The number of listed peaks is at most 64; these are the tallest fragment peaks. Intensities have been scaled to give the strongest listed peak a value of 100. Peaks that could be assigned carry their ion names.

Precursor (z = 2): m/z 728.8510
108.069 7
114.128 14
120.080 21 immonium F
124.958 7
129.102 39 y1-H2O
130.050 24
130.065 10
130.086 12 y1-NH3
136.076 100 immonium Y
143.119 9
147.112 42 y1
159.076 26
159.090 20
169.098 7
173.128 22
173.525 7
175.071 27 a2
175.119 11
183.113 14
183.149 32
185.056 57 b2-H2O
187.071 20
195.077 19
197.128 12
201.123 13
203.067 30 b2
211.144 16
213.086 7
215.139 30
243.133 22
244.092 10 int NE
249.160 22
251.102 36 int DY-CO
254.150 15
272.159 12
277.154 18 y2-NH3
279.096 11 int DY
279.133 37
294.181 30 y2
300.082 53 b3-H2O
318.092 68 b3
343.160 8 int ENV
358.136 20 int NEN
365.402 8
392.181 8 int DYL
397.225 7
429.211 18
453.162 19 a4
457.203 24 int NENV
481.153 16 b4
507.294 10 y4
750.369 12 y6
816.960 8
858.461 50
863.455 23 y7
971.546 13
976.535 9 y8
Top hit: DSDYLINENVFK
Certainty: 0.99
Molecular formula: C65H97N15O23
Share of listed intensity explained: 57%
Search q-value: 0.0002
Protein match: Replication family protein (BG04_6028, A0A0B6AJU3)
Location: 222-233
Residues whose order the peaks leave open: D1-S2, N7-E8, N9-V10

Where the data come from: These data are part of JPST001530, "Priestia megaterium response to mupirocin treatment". Organism: Priestia megaterium NBRC 15308 = ATCC 14581. The proteins were cleaved with trypsin. The data come from Q Exactive.